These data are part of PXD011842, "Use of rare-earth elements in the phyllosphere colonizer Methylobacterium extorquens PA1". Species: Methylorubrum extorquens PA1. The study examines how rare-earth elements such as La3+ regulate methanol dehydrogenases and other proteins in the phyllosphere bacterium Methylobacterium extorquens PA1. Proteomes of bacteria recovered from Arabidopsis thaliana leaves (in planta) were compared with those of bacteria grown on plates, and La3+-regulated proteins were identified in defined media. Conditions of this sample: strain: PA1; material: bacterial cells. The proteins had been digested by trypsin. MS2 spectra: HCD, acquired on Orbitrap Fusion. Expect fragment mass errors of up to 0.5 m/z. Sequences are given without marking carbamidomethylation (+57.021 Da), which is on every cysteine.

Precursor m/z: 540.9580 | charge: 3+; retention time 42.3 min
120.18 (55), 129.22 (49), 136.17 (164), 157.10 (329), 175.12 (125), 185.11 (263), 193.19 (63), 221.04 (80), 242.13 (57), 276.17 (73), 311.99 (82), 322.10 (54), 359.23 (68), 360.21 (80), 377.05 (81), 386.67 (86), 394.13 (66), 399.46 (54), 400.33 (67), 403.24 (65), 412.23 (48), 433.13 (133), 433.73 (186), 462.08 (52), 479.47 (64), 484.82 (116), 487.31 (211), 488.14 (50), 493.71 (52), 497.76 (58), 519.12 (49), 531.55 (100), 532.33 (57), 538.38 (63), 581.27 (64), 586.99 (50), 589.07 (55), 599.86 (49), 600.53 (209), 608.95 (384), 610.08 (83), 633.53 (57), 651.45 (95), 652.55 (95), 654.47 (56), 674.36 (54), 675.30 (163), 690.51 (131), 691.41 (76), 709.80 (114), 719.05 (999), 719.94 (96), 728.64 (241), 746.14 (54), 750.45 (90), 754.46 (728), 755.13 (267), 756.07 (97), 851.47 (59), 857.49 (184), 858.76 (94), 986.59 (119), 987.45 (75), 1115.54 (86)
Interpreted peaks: 175.12 -> y1+ +R, 359.23 -> y3+ +IA, 487.31 -> y4+ +Q, 728.64 -> y6+ +KL, 857.49 -> y7+ +E, 986.59 -> y8+ +E, 493.71 -> y8++, 1115.54 -> y9+ +E, 608.95 -> y10++ +T, 690.51 -> y11++ +Y, 719.05 -> y12++ +G, 754.46 -> y13++ +A, 185.11 -> b2+ +IA, 242.13 -> b3+ +G, 484.82 -> y8-H2O++, 599.86 -> y10-H2O++, 157.10 -> a2+ or y1-H2O+, 600.53 -> y5+ or y10-NH3++, 136.17 -> immonium Y, 488.14 -> y4+ iso1, 987.45 -> y8+ iso1
Candidates, best first: {"IAGYTEEEKLQIAR": "confident, 99%"}
Modifications: none
Formula: C71H117N19O24
Calculated monoisotopic mass: 1619.8519 Da
Share of listed intensity explained: 57%
Order taken from the database: K9-L10, I12-A13